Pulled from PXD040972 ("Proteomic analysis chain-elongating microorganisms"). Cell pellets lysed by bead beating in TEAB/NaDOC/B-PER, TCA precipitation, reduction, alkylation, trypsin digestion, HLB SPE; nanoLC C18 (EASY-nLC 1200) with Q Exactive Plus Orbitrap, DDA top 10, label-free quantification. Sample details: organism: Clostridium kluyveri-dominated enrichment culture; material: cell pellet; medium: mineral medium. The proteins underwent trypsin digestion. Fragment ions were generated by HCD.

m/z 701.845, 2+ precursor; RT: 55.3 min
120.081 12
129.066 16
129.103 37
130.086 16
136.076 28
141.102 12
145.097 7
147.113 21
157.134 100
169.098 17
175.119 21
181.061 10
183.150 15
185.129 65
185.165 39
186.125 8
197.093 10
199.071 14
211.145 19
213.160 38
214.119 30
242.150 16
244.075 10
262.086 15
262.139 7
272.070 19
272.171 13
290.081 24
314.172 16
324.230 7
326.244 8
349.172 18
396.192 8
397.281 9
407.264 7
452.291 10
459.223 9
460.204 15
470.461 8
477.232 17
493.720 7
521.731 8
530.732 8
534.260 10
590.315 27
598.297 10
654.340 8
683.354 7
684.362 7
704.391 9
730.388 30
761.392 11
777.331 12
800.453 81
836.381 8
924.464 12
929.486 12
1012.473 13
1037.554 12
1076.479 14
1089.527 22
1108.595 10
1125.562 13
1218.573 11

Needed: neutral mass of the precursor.
From (m/z − 1.00728) × 2 we get 1401.675 Da.

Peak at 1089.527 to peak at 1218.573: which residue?
The observed gap, 129.046, agrees with the residue mass of glutamate (E), 129.043.

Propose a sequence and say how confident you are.
1) ALEC[Carbamidomethyl]EPLLQSDK | 99%

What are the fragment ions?
a2 at 157.134, y7 at 800.453, b2 at 185.129, y1-H2O at 129.103, y5 at 590.315, y9 at 1089.527, y1 at 147.113, y3 at 349.172, y4 at 477.232, b3 at 314.172, y1-NH3 at 130.086, y4-NH3 at 460.204, y10 at 1218.573, y4-H2O at 459.223, y2 at 262.139, int PLL at 324.230

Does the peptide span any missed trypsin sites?
It has none.

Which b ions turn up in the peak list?
b2 and b3.

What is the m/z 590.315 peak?
At m/z 590.315: y5, corresponding to the last 5 residues (LQSDK), charge 1+.